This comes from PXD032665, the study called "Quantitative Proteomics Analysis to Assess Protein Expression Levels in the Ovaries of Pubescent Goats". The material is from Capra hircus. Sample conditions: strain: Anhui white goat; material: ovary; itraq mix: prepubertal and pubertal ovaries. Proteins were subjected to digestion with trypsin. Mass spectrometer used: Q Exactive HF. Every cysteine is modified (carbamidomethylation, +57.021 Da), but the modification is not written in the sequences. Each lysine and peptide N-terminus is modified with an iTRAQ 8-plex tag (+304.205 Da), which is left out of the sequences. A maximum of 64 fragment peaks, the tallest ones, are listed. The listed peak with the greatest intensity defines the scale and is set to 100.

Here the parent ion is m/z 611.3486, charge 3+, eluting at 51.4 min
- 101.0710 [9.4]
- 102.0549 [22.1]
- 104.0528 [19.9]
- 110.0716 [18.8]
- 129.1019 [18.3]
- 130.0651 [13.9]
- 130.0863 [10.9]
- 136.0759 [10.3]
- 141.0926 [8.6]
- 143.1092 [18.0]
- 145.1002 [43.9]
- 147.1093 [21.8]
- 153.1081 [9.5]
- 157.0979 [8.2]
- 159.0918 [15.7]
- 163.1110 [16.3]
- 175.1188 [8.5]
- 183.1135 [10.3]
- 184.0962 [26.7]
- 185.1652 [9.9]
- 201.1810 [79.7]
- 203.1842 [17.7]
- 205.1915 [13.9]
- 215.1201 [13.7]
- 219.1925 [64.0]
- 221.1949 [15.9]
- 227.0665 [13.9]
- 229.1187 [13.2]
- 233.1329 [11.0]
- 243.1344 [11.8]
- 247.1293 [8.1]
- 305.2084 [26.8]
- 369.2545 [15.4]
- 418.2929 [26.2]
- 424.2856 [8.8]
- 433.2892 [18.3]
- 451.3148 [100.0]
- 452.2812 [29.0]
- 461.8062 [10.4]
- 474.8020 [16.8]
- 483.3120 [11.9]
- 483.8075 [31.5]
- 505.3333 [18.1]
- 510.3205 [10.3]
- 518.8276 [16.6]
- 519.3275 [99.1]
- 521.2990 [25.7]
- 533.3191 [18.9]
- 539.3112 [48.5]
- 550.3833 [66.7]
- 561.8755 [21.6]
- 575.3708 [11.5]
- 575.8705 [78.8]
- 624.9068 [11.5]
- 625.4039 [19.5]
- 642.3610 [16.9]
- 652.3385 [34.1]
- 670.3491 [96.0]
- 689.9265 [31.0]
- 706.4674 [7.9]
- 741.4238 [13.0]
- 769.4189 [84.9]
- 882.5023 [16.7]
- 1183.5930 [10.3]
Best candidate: FSMVIEDGVVK
Match probability: 99%
Elemental formula: C69[13C]14H138N18[15N]2O23S
Intensity explained: 37%
Bond coverage: 9 of 10
Residues the ladder does not order: E6-D7
Fragment ions: 451.31 -> y1+; 550.38 -> y2+; 706.47 -> y4+; 452.28 -> b1+; 539.31 -> b2+; 670.35 -> b3+; 769.42 -> b4+; 882.50 -> b5+; 1183.59 -> b8+; 521.30 -> b2-H2O+; 652.34 -> b3-H2O+; 424.29 -> a1+; 642.36 -> a3+; 741.42 -> a4+; 102.05 -> Imm-E; 104.05 -> Imm-M